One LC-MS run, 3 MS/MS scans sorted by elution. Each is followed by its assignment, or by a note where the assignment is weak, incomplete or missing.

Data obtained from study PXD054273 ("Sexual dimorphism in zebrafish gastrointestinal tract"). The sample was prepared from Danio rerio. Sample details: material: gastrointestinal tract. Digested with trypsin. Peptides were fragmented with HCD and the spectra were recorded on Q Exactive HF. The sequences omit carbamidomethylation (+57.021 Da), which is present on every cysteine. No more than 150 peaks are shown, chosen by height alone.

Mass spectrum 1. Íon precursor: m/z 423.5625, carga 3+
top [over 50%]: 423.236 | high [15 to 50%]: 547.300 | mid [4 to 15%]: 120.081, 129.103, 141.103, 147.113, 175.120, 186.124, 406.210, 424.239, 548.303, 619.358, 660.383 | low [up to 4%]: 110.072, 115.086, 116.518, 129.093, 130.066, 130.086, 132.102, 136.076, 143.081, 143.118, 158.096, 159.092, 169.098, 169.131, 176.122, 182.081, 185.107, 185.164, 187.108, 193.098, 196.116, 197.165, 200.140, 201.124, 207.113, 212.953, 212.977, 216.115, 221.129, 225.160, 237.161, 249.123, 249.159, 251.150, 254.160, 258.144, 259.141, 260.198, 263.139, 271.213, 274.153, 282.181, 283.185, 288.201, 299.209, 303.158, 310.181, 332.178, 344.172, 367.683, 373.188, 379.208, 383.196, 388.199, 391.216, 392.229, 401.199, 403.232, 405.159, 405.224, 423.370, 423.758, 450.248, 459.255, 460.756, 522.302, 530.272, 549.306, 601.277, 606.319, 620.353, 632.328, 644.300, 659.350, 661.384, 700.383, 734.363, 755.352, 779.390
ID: RPHVDEFLQK (50%) / anything else (50%)
Fragment annotation:
| m/z | ion |
|---|---|
| 110.072 | H immonium |
| 120.081 | F immonium |
| 129.103 | y1-H2O |
| 130.086 | y1-NH3 |
| 147.113 | y1 |
| 187.108 | b3-H2O(2+) |
| 196.116 | b3(2+) |
| 254.160 | b2 |
| 258.144 | y2-NH3 |
| 303.158 | b5(2+) |
| 367.683 | b6(2+) |
| 391.216 | b3 |
| 734.363 | b6 |
| 779.390 | y6 |

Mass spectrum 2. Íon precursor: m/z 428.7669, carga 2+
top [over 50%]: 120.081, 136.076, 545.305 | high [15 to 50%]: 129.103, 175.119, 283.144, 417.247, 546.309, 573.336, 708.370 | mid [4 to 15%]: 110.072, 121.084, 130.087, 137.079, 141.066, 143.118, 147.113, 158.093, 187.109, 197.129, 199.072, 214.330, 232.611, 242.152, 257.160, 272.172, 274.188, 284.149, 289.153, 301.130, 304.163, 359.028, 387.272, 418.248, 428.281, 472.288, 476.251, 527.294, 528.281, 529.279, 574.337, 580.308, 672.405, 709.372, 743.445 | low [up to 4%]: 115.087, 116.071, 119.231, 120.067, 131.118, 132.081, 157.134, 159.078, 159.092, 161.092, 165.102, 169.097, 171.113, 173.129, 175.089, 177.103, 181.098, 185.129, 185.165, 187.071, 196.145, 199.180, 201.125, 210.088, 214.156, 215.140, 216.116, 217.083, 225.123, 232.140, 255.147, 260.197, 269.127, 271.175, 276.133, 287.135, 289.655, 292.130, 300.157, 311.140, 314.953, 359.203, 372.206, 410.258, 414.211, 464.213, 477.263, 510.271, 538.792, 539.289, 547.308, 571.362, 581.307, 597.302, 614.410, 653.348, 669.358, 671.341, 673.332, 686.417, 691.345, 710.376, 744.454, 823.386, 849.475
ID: GIITLSPR (80%) / IGITLSPR (10%)
Two adjacent residues could be the other way round.
Fragment annotation (top candidate):
| m/z | ion |
|---|---|
| 143.118 | a2 |
| 158.093 | y1-NH3 |
| 171.113 | b2 |
| 175.119 | y1 |
| 255.147 | y2-NH3 |
| 272.172 | y2 |
| 359.203 | y3 |
| 472.288 | y4 |
| 573.336 | y5 |
| 574.337 | y5 13C |
| 686.417 | y6 |

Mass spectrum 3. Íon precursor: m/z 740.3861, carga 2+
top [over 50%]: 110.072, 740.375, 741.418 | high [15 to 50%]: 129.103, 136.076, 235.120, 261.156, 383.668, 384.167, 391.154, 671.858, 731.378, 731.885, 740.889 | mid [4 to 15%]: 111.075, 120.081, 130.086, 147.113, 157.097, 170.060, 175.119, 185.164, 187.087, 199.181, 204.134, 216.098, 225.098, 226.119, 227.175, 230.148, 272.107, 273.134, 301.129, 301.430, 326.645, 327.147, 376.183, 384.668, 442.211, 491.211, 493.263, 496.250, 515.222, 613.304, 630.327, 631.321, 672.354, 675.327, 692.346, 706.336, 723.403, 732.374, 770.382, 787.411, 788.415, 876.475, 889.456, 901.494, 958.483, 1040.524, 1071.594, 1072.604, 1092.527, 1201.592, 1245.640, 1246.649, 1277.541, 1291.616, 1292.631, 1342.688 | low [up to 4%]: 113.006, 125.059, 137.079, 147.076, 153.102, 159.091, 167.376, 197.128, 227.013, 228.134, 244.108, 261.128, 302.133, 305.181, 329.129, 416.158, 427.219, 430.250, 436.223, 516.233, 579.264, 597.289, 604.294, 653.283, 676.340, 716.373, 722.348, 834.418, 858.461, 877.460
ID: none found
Seems to contain ions of: HYDVHNLYGLSHTKPTYDALHSTTGK (4+), giving y1 147.113, y2 204.134, b2 301.129, y3 305.181, b3 416.158, y5 493.263, b4 515.222, y10 1092.527